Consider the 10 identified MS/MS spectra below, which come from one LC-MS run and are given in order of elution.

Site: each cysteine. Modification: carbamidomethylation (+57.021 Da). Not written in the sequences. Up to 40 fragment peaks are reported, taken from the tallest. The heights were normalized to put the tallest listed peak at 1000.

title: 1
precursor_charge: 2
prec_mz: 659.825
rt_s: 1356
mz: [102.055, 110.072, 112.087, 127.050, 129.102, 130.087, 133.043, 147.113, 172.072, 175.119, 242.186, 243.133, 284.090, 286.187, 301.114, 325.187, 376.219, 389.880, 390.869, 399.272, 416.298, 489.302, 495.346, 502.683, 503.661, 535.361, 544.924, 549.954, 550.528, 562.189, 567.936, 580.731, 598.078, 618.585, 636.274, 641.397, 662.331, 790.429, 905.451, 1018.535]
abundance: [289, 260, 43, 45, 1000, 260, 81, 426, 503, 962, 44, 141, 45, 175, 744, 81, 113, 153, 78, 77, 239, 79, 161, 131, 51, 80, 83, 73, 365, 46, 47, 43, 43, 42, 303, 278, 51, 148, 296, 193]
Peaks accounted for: 129.10 is y1-18, 301.11 is b3, 172.07 is b2, 147.11 is y1, 905.45 is y7, 102.06 is immonium E, 130.09 is y1-17, 1018.54 is y8, 790.43 is y6, 133.04 is immonium C(cam), 662.33 is y5, 284.09 is b3-17, 242.19 is y2-18
Peptide: NGEIDKNQCIK - 99%
Intensity explained: 49%
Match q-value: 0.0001

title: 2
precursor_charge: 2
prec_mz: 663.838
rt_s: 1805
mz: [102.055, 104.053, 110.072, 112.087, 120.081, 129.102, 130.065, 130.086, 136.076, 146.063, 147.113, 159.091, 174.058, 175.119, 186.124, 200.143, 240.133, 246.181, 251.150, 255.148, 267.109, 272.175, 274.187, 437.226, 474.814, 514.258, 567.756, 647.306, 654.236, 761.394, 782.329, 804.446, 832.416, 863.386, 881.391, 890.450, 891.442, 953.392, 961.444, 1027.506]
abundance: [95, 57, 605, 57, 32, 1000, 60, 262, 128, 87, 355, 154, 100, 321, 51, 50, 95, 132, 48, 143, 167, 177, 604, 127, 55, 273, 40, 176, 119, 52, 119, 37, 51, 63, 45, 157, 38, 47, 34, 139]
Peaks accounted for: 129.10 is y1-18, 110.07 is immonium H, 147.11 is y1, 514.26 is y8(2+), 130.09 is y1-17, 272.18 is a2, 890.45 is y7, 159.09 is immonium W, 1027.51 is y8, 246.18 is y2, 437.23 is b3, 102.06 is immonium E, 761.39 is y6, 953.39 is b7
Peptide: WLHEEEEKVK - 99%
Intensity explained: 56%
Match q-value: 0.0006

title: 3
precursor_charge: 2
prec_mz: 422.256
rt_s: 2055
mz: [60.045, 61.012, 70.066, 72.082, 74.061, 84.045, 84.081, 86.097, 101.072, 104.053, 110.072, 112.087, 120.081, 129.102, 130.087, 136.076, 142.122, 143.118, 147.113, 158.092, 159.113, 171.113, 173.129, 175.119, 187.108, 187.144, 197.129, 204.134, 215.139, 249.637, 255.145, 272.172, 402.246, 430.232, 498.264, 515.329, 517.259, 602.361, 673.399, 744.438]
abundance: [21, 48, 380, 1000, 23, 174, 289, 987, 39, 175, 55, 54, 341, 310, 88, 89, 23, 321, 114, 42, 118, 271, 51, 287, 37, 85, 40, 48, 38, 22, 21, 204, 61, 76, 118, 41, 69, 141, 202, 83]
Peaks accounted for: 72.08 is immonium V, 86.10 is immonium L/I, 143.12 is a2, 175.12 is y1, 171.11 is b2, 673.40 is y6, 602.36 is y5, 744.44 is y7, 402.25 is y3, 112.09 is immonium R-17, 158.09 is y1-17, 515.33 is y4, 60.05 is immonium S
Peptide: VAASIINR - 99%
Intensity explained: 53%
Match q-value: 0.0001

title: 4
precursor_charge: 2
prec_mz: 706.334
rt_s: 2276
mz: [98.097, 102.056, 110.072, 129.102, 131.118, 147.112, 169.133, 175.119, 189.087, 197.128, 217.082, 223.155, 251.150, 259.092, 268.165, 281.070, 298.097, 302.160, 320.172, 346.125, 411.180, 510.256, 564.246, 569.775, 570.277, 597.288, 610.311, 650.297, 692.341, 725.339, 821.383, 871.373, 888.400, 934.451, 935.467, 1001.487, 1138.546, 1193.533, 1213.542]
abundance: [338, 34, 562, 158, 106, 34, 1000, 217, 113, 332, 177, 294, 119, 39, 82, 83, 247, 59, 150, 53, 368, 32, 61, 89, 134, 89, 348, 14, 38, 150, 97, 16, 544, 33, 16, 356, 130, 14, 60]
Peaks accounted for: 110.07 is immonium H, 888.40 is y6, 411.18 is b3, 1001.49 is y7, 610.31 is y4, 223.16 is internal HI-28, 298.10 is internal CH, 175.12 is y1, 725.34 is y5, 1138.55 is y8, 251.15 is internal HI, 569.78 is y8(2+), 871.37 is y6-17
Peptide: ICHIYDKFCR - 99%
Intensity explained: 51%
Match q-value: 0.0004

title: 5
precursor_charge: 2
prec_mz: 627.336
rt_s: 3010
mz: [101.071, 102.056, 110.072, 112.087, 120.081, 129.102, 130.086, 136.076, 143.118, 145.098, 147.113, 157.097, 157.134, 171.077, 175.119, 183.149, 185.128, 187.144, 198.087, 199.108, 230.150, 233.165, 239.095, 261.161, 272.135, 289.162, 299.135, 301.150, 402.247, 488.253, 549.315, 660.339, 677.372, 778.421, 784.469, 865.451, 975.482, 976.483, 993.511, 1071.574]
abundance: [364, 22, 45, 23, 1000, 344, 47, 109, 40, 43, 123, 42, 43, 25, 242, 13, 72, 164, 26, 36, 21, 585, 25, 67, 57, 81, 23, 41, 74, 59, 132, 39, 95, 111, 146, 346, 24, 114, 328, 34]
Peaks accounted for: 120.08 is immonium F, 233.17 is a2, 101.07 is immonium Q, 865.45 is y7, 993.51 is y8, 175.12 is y1, 549.32 is y4, 976.48 is y8-17, 778.42 is y6, 677.37 is y5, 289.16 is y2, 402.25 is y3, 261.16 is b2, 488.25 is y8-18(2+), 272.14 is y2-17, 112.09 is immonium R-17
Peptide: FIQSTQFINR - 99%
Intensity explained: 70%
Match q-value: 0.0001
Taxon: Arabidopsis thaliana

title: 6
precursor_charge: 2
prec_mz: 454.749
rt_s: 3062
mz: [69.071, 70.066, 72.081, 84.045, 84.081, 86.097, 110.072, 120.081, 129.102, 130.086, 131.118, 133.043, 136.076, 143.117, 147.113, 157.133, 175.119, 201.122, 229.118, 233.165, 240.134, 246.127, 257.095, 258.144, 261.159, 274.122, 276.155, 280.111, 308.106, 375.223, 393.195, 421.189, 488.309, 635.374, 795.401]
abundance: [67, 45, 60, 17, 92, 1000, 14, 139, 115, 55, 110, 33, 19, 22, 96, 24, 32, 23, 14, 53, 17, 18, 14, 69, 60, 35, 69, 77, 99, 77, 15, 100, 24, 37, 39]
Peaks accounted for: 86.10 is immonium L/I, 120.08 is immonium F, 129.10 is y1-18, 421.19 is b3, 308.11 is internal CF, 147.11 is y1, 84.08 is immonium K-17, 375.22 is y3, 280.11 is internal CF-28, 258.14 is y2-18, 276.16 is y2, 72.08 is immonium V, 261.16 is internal FI, 130.09 is y1-17, 233.17 is internal FI-28, 795.40 is y6, 635.37 is y5, 274.12 is b2, 133.04 is immonium C(cam), 488.31 is y4, 201.12 is internal VE-28, 246.13 is a2, 84.05 is immonium E-18, 393.20 is a3, 229.12 is internal VE
Peptide: ICFIVEK - 99%
Intensity explained: 87%
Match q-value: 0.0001

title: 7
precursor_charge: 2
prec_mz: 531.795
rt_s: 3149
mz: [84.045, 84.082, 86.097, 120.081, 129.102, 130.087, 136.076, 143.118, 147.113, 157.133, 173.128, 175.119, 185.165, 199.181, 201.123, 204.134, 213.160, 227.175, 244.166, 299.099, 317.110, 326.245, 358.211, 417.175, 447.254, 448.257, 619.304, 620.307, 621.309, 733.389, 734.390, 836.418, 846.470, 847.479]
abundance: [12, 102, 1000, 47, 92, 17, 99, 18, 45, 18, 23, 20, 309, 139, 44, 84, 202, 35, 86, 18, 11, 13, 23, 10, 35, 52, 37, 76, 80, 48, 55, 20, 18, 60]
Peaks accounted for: 86.10 is immonium L/I, 199.18 is a2, 84.08 is immonium K-17, 136.08 is immonium Y, 129.10 is y1-18, 244.17 is y2, 147.11 is y1, 201.12 is internal LS, 227.18 is b2, 173.13 is internal LS-28, 358.21 is y3, 836.42 is y7, 130.09 is y1-17
Peptide: ILDLSYNPK - 98%
Intensity explained: 59%
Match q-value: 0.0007

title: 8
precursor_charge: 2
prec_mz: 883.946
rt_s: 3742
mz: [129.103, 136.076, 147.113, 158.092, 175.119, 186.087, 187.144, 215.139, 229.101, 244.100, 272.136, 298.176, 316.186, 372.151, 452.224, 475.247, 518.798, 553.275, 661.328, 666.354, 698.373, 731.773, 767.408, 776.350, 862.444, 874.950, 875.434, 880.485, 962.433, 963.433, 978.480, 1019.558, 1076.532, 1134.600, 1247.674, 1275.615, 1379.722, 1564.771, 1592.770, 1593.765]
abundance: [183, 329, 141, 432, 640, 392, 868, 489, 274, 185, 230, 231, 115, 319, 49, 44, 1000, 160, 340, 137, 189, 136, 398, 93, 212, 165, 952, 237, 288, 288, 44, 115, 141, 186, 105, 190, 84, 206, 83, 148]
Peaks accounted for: 518.80 is y8(2+), 875.43 is precursor-17(2+), 187.14 is internal LT-28, 175.12 is y1, 215.14 is internal LT, 158.09 is a2, 767.41 is y6, 186.09 is b2, 136.08 is immonium Y, 372.15 is b4, 880.49 is y7, 298.18 is internal TLT-18, 272.14 is y2-17, 1564.77 is y13-17, 698.37 is y11(2+), 553.28 is y4, 1593.77 is b14 13C, 666.35 is y5, 316.19 is internal TLT, 1019.56 is y8-17, 1247.67 is y10-17, 1592.77 is b14, 452.22 is y3
Peptide: NAGEMLDRLTLTYNR - 99%
Intensity explained: 72%
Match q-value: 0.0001

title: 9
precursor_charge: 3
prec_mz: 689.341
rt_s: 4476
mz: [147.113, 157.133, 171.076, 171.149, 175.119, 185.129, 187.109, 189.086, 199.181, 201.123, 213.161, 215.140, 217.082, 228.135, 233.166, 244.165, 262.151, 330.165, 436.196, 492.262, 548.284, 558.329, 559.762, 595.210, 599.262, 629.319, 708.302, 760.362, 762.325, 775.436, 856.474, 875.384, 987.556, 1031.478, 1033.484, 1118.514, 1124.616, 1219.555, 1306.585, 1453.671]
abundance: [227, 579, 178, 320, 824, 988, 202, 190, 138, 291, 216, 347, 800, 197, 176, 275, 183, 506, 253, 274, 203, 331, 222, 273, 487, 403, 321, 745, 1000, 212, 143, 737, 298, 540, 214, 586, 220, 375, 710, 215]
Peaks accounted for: 185.13 is b2, 175.12 is y1, 217.08 is internal SE, 760.36 is y6, 875.38 is y7, 1306.59 is y12, 1118.51 is y10, 157.13 is a2, 1031.48 is y9, 330.17 is internal SEL, 629.32 is y5, 1219.56 is y11, 492.26 is y4, 559.76 is y10(2+), 1453.67 is y13, 187.11 is internal VS, 189.09 is internal ST, 262.15 is y2, 171.08 is internal ST-18
Peptide: IAVSELFSTSGVDMHMVSR - 99%
Intensity explained: 60%
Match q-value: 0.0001

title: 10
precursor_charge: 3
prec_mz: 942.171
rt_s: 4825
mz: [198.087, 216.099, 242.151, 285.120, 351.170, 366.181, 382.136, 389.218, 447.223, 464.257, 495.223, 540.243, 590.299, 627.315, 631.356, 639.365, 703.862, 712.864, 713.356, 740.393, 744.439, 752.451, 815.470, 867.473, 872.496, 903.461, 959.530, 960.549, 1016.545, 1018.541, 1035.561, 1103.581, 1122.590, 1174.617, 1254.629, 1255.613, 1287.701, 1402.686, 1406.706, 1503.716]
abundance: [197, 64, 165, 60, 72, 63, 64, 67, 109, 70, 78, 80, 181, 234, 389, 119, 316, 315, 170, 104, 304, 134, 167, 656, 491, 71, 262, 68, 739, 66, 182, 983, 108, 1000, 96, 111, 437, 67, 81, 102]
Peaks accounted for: 1174.62 is y12, 1103.58 is y11, 1016.55 is y10, 867.47 is b7, 872.50 is y8, 1287.70 is y13, 631.36 is y5, 703.86 is b13-18(2+), 712.86 is b13(2+), 744.44 is y6, 959.53 is y9, 198.09 is internal NT-18, 1035.56 is b9, 815.47 is y7, 242.15 is internal LQ, 752.45 is b6, 639.37 is b5, 1122.59 is b10, 1406.71 is b13-18, 389.22 is b3, 1018.54 is b9-17, 216.10 is internal NT
Peptide: FLQLHLDPASSNTLLASGSGAITQNLR - 99%
Intensity explained: 80%
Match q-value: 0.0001

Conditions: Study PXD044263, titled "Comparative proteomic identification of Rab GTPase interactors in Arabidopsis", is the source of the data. This one is from Arabidopsis thaliana. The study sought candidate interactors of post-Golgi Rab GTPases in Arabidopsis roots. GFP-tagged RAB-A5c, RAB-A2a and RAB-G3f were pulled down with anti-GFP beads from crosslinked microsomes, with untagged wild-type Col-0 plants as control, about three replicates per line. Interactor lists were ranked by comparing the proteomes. Protein cleavage by trypsin. The spectra were recorded on Q Exactive.